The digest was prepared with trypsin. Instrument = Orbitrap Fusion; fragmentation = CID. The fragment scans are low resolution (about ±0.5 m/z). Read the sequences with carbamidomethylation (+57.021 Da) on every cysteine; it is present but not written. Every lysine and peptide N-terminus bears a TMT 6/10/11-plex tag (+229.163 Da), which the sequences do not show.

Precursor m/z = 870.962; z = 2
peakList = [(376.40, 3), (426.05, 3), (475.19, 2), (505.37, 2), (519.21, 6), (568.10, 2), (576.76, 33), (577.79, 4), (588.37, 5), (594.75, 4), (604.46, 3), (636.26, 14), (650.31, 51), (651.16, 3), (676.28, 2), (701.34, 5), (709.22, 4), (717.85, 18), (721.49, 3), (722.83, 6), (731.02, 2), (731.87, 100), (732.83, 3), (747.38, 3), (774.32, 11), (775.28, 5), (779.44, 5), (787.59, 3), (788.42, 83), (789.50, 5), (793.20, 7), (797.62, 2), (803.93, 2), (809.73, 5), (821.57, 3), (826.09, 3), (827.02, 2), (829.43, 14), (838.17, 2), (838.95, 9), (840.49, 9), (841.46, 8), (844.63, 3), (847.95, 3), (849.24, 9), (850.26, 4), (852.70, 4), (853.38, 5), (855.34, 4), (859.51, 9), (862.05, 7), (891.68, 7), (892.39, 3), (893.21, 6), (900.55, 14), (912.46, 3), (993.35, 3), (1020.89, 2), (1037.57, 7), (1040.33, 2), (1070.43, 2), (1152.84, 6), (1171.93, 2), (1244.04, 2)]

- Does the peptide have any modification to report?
  The answer is no.

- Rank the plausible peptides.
  STGLLQAHDFYLF [0.99]

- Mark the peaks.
  912.46: y7, 475.19: b3, 588.37: b4, 701.34: b5, 829.43: b6, 900.55: b7, 1037.57: b8, 576.76: b9++, 650.31: b10++, 731.87: b11++, 788.42: b12++

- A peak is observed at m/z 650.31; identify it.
  The peak at m/z 650.31 is assigned to b10++, which represents the first 10 residues (STGLLQAHDF), charge 2+.

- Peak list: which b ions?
  b3, b4, b5, b6, b7, b8, b9, b10, b11 and b12.

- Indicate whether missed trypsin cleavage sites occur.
  None present.

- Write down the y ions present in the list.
  y7.